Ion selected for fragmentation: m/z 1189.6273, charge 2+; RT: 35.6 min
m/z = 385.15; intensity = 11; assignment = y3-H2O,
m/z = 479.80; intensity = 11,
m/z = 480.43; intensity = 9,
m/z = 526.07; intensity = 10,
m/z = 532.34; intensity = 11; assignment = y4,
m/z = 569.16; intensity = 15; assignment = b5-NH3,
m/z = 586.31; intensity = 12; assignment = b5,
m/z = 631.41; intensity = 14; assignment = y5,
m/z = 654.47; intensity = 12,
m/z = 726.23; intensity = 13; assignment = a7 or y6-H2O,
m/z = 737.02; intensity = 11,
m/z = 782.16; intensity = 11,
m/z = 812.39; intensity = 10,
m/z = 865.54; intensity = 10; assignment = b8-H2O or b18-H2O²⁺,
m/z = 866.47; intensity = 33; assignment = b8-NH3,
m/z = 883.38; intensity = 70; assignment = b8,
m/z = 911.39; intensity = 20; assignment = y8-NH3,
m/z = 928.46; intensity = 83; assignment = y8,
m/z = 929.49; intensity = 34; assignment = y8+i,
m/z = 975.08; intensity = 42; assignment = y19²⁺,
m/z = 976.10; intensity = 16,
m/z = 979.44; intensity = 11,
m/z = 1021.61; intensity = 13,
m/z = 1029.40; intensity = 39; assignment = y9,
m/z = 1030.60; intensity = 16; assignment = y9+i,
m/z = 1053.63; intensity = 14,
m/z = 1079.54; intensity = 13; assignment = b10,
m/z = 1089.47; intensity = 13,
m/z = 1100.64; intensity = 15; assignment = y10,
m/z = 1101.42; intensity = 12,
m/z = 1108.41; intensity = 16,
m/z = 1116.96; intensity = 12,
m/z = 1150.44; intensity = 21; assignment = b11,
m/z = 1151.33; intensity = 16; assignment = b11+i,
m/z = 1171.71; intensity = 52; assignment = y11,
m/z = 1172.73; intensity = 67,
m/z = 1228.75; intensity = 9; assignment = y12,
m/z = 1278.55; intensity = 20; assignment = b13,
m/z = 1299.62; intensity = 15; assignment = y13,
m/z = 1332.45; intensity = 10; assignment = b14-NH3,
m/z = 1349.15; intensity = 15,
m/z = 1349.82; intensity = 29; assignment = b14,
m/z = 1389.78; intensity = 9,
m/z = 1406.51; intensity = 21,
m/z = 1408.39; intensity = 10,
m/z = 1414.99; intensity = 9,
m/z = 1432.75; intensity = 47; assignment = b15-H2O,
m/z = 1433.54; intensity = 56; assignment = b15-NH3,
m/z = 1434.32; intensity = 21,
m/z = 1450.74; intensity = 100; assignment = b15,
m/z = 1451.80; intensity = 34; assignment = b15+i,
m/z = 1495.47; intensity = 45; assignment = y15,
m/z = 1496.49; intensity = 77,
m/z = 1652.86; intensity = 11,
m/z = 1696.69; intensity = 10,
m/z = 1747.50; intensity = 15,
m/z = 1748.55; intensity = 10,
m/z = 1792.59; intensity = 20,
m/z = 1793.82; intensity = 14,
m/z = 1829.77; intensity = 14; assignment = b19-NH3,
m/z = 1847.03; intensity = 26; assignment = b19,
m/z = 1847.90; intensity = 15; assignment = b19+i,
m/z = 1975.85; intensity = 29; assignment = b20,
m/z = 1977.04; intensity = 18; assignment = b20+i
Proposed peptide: NSVERPAEPVAGAATPSLVEQQK (high)
Modifications: none
Elemental formula: C101H168N30O36
Calculated mass: 2377.2238 Da
Explained intensity: 67%
Backbone bonds with an ion: 12 of 22
Protein: Death-inducer obliterator 1 (DIDO1, Q9BTC0)
Position in protein: 1455-1477
Protein's organism: Homo sapiens
Measured neutral mass: 2377.240 Da
Order not fixed by the main ion series: N1-E4, P6-E8, P9-V10, P16-L18, Q21-K23

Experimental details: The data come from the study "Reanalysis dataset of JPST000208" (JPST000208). Sampled organism(s): Homo sapiens. Conditions of this sample: material: cultured cells; health: colorectal cancer; mixed cell lines: SW480 (non-metastatic) and SW620 (metastatic). Enzyme: trypsin. The instrument was LTQ Orbitrap Velos. Fragment m/z values are accurate only to about 0.5.